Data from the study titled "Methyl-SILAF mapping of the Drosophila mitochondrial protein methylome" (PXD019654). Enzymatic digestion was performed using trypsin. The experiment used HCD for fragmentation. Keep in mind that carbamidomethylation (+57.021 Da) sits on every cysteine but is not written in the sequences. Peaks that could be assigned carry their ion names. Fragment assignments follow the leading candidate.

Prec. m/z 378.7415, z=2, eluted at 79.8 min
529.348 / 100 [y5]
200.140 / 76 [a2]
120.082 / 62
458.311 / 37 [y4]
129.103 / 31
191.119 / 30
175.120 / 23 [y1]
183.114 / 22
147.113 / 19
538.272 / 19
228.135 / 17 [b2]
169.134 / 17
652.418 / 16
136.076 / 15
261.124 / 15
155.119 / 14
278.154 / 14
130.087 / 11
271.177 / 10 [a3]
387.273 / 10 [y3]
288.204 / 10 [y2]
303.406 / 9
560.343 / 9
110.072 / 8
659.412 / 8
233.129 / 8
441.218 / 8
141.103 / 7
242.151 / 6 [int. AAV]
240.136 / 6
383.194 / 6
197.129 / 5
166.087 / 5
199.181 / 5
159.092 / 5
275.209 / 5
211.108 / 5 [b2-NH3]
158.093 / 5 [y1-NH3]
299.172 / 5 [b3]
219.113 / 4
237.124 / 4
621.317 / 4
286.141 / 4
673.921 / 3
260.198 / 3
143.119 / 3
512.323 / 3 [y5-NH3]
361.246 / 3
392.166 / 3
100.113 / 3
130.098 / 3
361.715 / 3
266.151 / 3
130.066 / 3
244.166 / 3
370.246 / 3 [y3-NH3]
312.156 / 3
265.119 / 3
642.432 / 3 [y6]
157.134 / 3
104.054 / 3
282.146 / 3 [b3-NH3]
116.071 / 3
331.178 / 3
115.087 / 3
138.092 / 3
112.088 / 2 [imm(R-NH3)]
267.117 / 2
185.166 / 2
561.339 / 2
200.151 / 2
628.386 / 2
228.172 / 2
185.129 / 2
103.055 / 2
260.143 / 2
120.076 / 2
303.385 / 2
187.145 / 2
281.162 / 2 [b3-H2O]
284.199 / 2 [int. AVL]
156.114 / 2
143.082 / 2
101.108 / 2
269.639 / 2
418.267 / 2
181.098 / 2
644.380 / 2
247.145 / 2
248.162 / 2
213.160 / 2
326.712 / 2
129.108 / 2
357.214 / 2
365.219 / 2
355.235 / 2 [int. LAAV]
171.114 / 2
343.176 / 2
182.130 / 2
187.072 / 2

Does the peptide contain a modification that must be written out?
Negative.

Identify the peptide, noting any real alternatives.
NLAAVLR 99%

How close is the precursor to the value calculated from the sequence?
The theoretical value, m/z 378.7400, yields a relative error of +4.1 ppm.

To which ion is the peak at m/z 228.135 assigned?
m/z: 228.135 | Ion: b2 | Description: the first 2 residues (NL), charge 1+

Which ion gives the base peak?
You are looking at y5 at m/z 529.348, which corresponds to the last 5 residues (AAVLR), charge 1+.

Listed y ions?
y1, y2, y3, y4, y5 and y6.